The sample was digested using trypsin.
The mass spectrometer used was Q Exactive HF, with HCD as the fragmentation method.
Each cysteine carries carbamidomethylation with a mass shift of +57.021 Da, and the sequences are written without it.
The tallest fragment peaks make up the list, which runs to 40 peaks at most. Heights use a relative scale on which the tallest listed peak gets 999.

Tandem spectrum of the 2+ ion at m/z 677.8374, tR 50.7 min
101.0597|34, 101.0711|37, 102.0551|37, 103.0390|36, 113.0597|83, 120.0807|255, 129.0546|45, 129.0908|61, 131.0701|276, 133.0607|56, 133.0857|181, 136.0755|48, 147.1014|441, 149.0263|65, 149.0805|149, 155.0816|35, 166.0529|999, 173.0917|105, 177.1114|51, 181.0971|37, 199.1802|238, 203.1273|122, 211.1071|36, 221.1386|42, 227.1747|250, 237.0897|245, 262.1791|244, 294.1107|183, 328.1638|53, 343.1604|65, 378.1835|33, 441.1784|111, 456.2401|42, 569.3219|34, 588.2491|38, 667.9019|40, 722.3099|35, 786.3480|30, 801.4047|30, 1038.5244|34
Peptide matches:
1. ILLNDPTFFGAM[Oxidation]	0.99
Mods: oxidation on M12
Formula: C63H95N13O18S
Theoretical neutral mass: 1353.6639 Da
Intensity explained: 52%
Termini: one end was not made by the enzyme
Explained peaks: 102.0551 [y1-CH4SO], 120.0807 [Imm-F], 166.0529 [y1], 173.0917 [y2-CH4SO], 199.1802 [a2], 227.1747 [b2], 237.0897 [y2], 294.1107 [y3], 343.1604 [int LND], 441.1784 [y4], 569.3219 [b5], 588.2491 [y5], 786.3480 [y7]